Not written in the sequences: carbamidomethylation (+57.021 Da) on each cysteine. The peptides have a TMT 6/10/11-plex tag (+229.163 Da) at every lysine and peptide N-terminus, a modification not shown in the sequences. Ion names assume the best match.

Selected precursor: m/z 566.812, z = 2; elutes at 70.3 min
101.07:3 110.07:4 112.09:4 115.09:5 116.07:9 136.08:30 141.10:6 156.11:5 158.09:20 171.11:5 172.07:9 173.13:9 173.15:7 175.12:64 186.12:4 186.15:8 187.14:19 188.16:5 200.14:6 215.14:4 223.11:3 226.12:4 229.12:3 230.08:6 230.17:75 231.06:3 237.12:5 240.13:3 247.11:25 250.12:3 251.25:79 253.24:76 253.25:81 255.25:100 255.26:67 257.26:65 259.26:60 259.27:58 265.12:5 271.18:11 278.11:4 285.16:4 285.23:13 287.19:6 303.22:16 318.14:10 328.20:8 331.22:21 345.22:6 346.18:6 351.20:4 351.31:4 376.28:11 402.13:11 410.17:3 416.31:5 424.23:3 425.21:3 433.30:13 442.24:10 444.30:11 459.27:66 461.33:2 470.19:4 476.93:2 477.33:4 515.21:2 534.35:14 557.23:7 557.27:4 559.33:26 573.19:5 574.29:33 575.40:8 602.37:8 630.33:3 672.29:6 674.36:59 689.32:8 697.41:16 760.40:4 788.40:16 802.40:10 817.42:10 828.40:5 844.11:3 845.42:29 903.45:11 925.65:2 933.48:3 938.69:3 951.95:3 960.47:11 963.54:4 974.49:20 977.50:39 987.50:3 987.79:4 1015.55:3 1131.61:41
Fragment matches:
ion	m/z
y1	175.12
y3	345.22
y4	459.27
y5	574.29
y6	689.32
y7	802.40
b1	331.22
b2	444.30
b3	559.33
b4	674.36
b5	788.40
b6	845.42
y1-17	158.09
y2-17	271.18
y3-17	328.20
y4-17	442.24
y5-17	557.27
y6-17	672.29
b6-17	828.40
a1	303.22
a2	416.31
a5	760.40
a6	817.42
NGI internal	285.16
DDNG internal	402.13
R-17 immonium	112.09
intact tag	230.17
Shortlist:
1. TIDDNGIR - 0.99
Mods: only the fixed ones
Calculated monoisotopic mass: 1131.6087 Da
Explained intensity: 33%
Bonds covered: 7 of 7
From protein: Vitelline envelope sperm lysin receptor C-terminal domain-containing protein (MGAL_10B065699, A0A8B6EYP3)
Residues: 151-158
Organism: Mytilus galloprovincialis
Measured neutral mass: 1131.609 Da
Order taken from the database: none

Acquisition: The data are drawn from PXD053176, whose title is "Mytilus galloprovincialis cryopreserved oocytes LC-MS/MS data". Organism: Mytilus galloprovincialis. Protein extraction, acetone precipitation, TCEP reduction, iodoacetamide alkylation, trypsin digestion, TMT10plex labelling, multiplexing and pre-fractionation into 8 fractions; LC-ESI-MS/MS on an LTQ Orbitrap Elite. Sample details: material: oocytes; multiplexed conditions: seawater control, DMSO 1.5 M, ethylene glycol 1.5 M, each cryoprotectant with flash freezing or monitored slow freezing; fraction: 2. The sample was digested using trypsin. Measurements were performed with LTQ Orbitrap Elite as the instrument.